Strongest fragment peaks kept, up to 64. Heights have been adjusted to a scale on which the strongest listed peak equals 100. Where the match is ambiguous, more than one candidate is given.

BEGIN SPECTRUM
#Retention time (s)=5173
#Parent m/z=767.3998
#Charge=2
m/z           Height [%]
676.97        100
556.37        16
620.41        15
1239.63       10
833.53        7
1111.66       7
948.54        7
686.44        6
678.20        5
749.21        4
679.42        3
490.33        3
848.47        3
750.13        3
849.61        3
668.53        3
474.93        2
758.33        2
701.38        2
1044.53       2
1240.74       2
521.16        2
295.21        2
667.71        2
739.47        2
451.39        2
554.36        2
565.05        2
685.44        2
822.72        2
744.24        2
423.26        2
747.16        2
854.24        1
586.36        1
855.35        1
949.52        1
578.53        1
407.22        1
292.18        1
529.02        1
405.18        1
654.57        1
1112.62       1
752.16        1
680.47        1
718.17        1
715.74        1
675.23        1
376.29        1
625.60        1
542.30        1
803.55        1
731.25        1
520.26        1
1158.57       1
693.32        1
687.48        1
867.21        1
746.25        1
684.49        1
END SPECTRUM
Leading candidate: (+304.21)-ANPVFDYQLY
Certainty: very strong
Modified residues: a TMTpro tag on the N-terminus; Monoisotopic mass: 1532.7836 Da; Precursor mass error: +1.0 ppm; Matched intensity: 22%; Cleavages seen: 6 of 9; Source protein: Bifunctional epoxide hydrolase 2 (EPHX2, P34913); Position in protein: 377-386; Taxon: Homo sapiens; Specificity: one end was not made by the enzyme
Interpreted peaks: b2 at 490.33, b4-18 at 668.53, b4 at 686.44, b4 iso1 at 687.48, y5 at 701.38, parent-18^2+ at 758.33, b5 at 833.53, y6 at 848.47, b6 at 948.54, b6 iso1 at 949.52, y8 at 1044.53, b7 at 1111.66, b7 iso1 at 1112.62, b8 at 1239.63, b8 iso1 at 1240.74

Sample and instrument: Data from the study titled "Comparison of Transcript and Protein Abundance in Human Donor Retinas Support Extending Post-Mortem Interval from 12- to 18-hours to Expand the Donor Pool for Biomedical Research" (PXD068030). Species sampled: Homo sapiens. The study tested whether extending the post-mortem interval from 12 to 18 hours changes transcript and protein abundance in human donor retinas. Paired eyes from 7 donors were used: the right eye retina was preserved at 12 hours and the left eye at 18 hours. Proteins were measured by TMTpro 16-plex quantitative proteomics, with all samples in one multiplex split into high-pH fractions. Conditions of this sample: material: retina (macular punch inferior to fovea); mixed in multiplex: post-mortem interval 12 h and 18 h, 7 donors; fraction: high pH fraction 24% acetonitrile. Digest: trypsin. Which instrument and fragmentation? Orbitrap Eclipse and CID. Fragment masses are of low resolution, good to about 0.5 m/z.